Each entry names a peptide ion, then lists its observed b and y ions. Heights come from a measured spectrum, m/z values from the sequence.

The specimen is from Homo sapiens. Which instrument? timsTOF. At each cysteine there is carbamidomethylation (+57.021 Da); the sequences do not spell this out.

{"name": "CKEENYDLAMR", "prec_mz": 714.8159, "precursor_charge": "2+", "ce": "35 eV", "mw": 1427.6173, "mz": [289.133, 306.159, 377.197, 418.175, 490.281, 547.218, 605.308, 661.261, 768.371, 824.324, 882.414, 939.351, 1011.456, 1123.472, 1140.499], "intensity": [231, 259, 320, 999, 463, 251, 528, 351, 281, 255, 490, 104, 474, 150, 185], "ion": ["b2", "y2", "y3", "b3", "y4", "b4", "y5", "b5", "y6", "b6", "y7", "b7", "y8", "b9", "y9"]}

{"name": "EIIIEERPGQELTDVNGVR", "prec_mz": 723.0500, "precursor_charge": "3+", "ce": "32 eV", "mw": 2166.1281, "mz": [243.134, 331.209, 356.218, 445.252, 469.302, 519.285, 544.320, 565.794, 583.314, 598.345, 642.831, 647.836, 659.347, 704.378, 720.881, 727.387, 754.901, 760.395, 785.403, 849.924, 873.479, 883.488, 906.466, 963.008, 1002.521, 1130.580, 1284.654, 1294.664, 1407.748], "intensity": [672, 219, 383, 401, 201, 504, 247, 318, 518, 537, 537, 532, 163, 341, 486, 233, 373, 672, 971, 635, 299, 770, 999, 906, 252, 163, 546, 331, 224], "ion": ["b2", "y3", "b3", "y4", "b4", "b9^2", "y5", "y10^2", "b10^2", "b5", "y12^2", "b11^2", "y6", "b12^2", "y13^2", "b6", "b13^2", "y7", "y14^2", "y15^2", "y8", "b7", "y16^2", "y17^2", "y9", "y10", "y12", "b11", "b12"]}

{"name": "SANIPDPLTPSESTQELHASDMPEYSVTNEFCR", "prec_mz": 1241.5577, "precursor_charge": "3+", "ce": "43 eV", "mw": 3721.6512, "mz": [273.119, 386.203, 483.256, 598.283, 903.377, 909.468, 1407.603, 1538.733, 1669.235], "intensity": [651, 999, 816, 266, 367, 422, 559, 385, 486], "ion": ["b3", "b4", "b5", "b6", "y15^2", "b9", "y24^2", "b15", "y29^2"]}

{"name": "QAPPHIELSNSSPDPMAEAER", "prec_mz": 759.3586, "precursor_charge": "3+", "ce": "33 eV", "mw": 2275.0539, "mz": [402.189, 508.229, 575.278, 587.796, 695.799, 737.352, 803.372, 973.510, 990.460, 1015.451, 1038.986, 1102.483, 1503.674], "intensity": [999, 646, 735, 551, 639, 507, 661, 441, 764, 309, 779, 419, 397], "ion": ["y7^2", "y9^2", "y5", "b11^2", "y13^2", "b14^2", "y7", "b9", "y18^2", "y9", "y19^2", "y10", "y14"]}

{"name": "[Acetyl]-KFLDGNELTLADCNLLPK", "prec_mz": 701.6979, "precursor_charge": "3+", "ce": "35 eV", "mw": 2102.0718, "mz": [244.166, 357.250, 359.182, 423.703, 430.221, 431.265, 465.739, 470.334, 480.245, 522.281, 530.769, 546.292, 572.805, 584.377, 587.311, 603.314, 622.830, 680.343, 717.357, 744.407, 760.359, 779.401, 846.399, 859.434, 873.922, 930.464, 930.471, 959.483, 1043.555, 1060.531, 1144.603, 1173.615, 1244.652, 1257.687], "intensity": [627, 388, 926, 566, 340, 166, 481, 340, 243, 396, 922, 267, 493, 315, 186, 311, 303, 388, 150, 218, 222, 417, 712, 999, 959, 409, 959, 198, 631, 627, 182, 166, 267, 320], "ion": ["y2", "y3", "b6^2", "b7^2", "y7^2", "b3", "y8^2", "y4", "b8^2", "y9^2", "b9^2", "b4", "y10^2", "y5", "b10^2", "b5", "b11^2", "b12^2", "b6", "y6", "b13^2", "y14^2", "b7", "y7", "b15^2", "b16^2", "y8", "b8", "y9", "b9", "y10", "b10", "b11", "y11"]}

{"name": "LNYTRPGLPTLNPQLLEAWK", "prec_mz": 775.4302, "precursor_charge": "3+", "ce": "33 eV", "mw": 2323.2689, "mz": [228.134, 391.198, 404.229, 458.256, 492.245, 492.779, 533.272, 549.801, 557.306, 606.343, 613.848, 646.356, 648.346, 656.867, 670.870, 705.393, 719.396, 759.440, 783.425, 802.421, 838.972, 839.967, 887.499, 896.509, 915.505, 917.023, 961.031, 967.547, 984.551, 1049.078, 1098.594, 1106.100, 1113.605, 1211.678, 1226.689, 1312.726, 1340.732], "intensity": [330, 406, 472, 629, 426, 999, 401, 659, 619, 730, 862, 776, 188, 827, 796, 720, 451, 472, 411, 249, 558, 629, 431, 137, 533, 380, 314, 198, 426, 416, 482, 264, 365, 274, 218, 167, 370], "ion": ["b2", "b3", "y3", "b8^2", "b4", "y8^2", "y4", "y9^2", "b10^2", "y10^2", "b11^2", "y5", "b5", "y11^2", "b12^2", "y12^2", "b13^2", "y6", "b14^2", "b7", "y15^2", "b15^2", "y7", "b16^2", "b8", "y16^2", "b17^2", "y17^2", "y8", "y18^2", "y9", "y19^2", "b10", "y10", "b11", "y11", "b12"]}

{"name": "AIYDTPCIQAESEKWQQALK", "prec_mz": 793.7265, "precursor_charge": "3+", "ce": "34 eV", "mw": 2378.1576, "mz": [348.192, 463.219, 564.266, 587.351, 661.319, 723.373, 773.430, 859.930, 901.525, 908.457, 958.980, 1016.494, 1030.568, 1060.491, 1062.492, 1098.026], "intensity": [774, 230, 567, 192, 108, 666, 244, 347, 136, 999, 502, 305, 263, 188, 642, 661], "ion": ["b3", "b4", "b5", "y5", "b6", "y12^2", "y6", "y14^2", "y7", "y15^2", "y16^2", "y17^2", "y8", "b18^2", "b9", "y18^2"]}

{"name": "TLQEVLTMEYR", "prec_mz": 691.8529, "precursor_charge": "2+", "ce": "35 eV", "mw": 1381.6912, "mz": [215.139, 338.182, 343.198, 467.225, 472.240, 571.309, 598.265, 684.393, 699.313, 785.440, 812.397, 911.466, 1040.508, 1168.567], "intensity": [741, 550, 387, 741, 741, 918, 693, 999, 856, 442, 686, 897, 238, 353], "ion": ["b2", "y2", "b3", "y3", "b4", "b5", "y4", "b6", "y5", "b7", "y6", "y7", "y8", "y9"]}